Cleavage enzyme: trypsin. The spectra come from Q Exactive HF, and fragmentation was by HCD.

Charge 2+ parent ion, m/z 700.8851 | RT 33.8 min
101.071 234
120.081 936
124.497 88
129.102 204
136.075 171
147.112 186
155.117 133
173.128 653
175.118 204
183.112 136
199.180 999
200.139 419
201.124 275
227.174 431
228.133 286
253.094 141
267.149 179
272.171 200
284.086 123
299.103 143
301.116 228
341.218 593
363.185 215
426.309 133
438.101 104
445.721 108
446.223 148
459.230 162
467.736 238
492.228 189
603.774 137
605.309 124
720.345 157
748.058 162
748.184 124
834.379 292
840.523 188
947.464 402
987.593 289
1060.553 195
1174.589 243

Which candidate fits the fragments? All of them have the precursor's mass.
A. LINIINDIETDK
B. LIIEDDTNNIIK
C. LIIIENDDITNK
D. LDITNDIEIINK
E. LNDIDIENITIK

(A)
Matched b and y ions per candidate: 11 for A, 3 for B, 3 for C, 1 for D and 2 for E.

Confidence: 99%
What each peak is: 129.10 is y1-H2O, 147.11 is y1, 199.18 is a2, 227.17 is b2, 341.22 is b3, 363.19 is y3, 492.23 is y4, 605.31 is y5, 720.35 is y6, 834.38 is y7, 947.46 is y8, 1060.55 is y9, 1174.59 is y10